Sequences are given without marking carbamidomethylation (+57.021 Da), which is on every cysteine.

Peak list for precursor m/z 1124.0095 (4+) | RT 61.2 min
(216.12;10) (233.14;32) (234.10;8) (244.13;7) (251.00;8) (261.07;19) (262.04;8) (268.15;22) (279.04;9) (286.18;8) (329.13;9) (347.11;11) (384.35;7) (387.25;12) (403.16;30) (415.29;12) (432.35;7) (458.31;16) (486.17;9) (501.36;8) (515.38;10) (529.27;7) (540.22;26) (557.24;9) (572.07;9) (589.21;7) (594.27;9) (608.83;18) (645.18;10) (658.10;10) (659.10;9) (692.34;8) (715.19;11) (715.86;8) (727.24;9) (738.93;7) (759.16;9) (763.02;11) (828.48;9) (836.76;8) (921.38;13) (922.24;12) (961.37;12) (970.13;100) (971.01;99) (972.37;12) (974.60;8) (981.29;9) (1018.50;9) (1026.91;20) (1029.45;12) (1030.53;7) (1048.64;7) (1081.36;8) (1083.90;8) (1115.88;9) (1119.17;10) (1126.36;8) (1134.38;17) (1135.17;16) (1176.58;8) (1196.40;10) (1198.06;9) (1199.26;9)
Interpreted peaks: {"403.16": "y(4)", "540.22": "y(5)", "921.38": "y(8)", "1196.40": "y(10)", "727.24": "y(13)(2+)", "763.02": "y(14)(2+)", "970.13": "y(18)(2+)", "1083.90": "y(20)(2+)", "1134.38": "y(21)(2+)", "261.07": "b(2)", "828.48": "b(7)", "458.31": "b(8)(2+)", "1176.58": "b(11)", "1048.64": "b(18)(2+)", "329.13": "y(3)-NH3", "233.14": "a(2)"}
Suggested sequence: IFPAVHYSM(+15.99)GGLWVDYDQMTNIPGLFAAGECDYSMHGGNR
Estimated confidence: 0.85
Also possible: none close
Modifications: oxidation on M9
Formula: C199H286N52O60S4
Monoisotopic mass: 4491.9810 Da
Explained intensity: 36%
Bonds covered: 14 of 39
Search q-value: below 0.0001
Source protein: Succinate dehydrogenase flavoprotein subunit (sdhA, P08065)
Protein positions: 347-386
Taxon: Bacillus subtilis

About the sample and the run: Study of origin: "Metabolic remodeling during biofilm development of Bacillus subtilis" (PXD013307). The sample was prepared from Bacillus subtilis subsp. subtilis NCIB 3610 = ATCC 6051 = DSM 10. Sample details: strain: NCIB 3610; material: pellicle biofilm cells; time: 28 h. Peptides were generated by digestion with trypsin. Method used for fragmentation: HCD. Fragments were measured at unit resolution, so match them within 0.5 m/z.